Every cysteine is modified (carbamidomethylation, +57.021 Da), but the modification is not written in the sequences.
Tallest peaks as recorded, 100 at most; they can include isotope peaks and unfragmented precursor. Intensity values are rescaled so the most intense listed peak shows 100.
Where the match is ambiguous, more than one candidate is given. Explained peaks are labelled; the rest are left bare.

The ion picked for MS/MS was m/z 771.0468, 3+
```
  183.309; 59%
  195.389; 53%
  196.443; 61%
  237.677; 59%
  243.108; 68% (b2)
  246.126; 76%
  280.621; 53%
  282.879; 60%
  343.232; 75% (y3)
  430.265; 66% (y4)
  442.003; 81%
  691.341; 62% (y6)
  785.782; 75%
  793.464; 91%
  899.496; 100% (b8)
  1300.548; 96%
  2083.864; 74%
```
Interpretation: NQYPILGLLSDDYQCTSPVK
Probability correct: 90%
Modifications: only the fixed ones | Elemental formula: C102H159N25O34S | Bonds covered: 5 of 19 | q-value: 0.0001 | Protein's organism: Sparus aurata | Residues the ladder does not order: N1-Q2, Y3-L8, L9-Q14, C15-T16, P18-K20

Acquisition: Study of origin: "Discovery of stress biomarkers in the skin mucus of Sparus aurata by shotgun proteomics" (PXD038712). The specimen is from Sparus aurata. The sample: material: skin mucus; treatment: hypoxia. Proteolytic enzyme: trypsin. Measured on Q Exactive.